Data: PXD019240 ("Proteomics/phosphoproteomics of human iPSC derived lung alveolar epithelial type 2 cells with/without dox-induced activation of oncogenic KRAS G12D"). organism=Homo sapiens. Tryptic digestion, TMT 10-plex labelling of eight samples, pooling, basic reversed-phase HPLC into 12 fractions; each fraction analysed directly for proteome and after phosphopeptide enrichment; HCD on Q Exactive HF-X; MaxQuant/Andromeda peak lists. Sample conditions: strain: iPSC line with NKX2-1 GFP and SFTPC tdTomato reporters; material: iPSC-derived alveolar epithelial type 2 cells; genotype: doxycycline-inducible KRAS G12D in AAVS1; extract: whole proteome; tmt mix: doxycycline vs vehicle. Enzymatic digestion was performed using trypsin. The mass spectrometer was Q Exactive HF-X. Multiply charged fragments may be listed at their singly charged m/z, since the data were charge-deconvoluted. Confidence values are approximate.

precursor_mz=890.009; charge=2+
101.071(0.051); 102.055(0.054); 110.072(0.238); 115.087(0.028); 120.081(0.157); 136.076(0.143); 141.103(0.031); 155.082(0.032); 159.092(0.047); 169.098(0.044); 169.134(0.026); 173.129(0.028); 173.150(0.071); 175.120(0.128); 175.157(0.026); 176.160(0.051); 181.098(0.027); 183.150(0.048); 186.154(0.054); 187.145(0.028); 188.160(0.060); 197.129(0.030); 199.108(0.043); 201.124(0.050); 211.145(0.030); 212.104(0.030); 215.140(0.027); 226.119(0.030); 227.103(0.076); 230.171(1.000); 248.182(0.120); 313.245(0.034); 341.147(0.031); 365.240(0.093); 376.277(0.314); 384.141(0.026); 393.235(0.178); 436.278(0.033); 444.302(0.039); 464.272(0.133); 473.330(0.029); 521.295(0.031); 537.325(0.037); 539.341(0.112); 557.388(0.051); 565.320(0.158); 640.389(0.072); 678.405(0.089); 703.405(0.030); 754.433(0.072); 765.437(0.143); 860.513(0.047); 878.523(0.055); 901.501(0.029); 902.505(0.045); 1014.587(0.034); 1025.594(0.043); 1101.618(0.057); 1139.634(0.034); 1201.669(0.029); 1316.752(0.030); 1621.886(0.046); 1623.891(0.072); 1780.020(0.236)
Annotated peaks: 376.28 y1; 539.34 y2; 640.39 y3; 754.43 y4; 901.50 y5; 1014.59 y6; 1101.62 y7; 393.24 b1; 464.27 b2; 565.32 b3; 678.41 b4; 765.44 b5; 878.52 b6; 1025.59 b7; 1139.63 b8; 860.51 b6-H2O; 365.24 a1; 436.28 a2; 537.33 a3; 120.08 immonium F; 136.08 immonium Y; 230.17 tag ion
Interpretation: (+229.16)-YATLSLFNTYK(+229.16), almost certain
Molecular formula: C79[13C]8H133N15[15N]2O22
Calculated mass: 1778.0020 Da
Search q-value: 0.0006
Source protein: Protein PRRC2C (PRRC2C, Q9Y520)
Location: 17-27
Protein's organism: Homo sapiens
Precursor neutral mass: 1778.003 Da